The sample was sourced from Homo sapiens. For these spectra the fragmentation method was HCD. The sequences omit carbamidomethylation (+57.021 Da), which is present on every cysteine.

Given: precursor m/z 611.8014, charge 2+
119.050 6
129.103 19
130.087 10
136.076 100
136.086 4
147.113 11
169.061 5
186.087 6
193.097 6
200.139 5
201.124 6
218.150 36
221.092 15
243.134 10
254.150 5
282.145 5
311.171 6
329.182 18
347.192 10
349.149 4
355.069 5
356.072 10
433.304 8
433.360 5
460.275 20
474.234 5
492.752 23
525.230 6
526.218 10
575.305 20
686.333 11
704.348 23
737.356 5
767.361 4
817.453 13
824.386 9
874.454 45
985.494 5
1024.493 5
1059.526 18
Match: YGQGLEDLEAK 99%
Modifications: none
Molecular formula: C53H83N13O20
Theoretical neutral mass: 1221.5877 Da
Protein: Melanopsin (OPN4, Q9UHM6)
Species: Homo sapiens
Residues the ladder does not order: G4-L5
Annotation:
129.103 → y1-H2O
130.087 → y1-NH3
136.076 → imm Y
147.113 → y1
186.087 → int(GQ)
193.097 → a2
200.139 → y2-H2O
201.124 → y2-NH3
218.150 → y2
221.092 → b2
243.134 → int(LE)
329.182 → y3-H2O
347.192 → y3
349.149 → b3
460.275 → y4
492.752 → y9-H2O^2
575.305 → y5
686.333 → y6-H2O
704.348 → y6
874.454 → y8
985.494 → y9-NH3
1059.526 → y10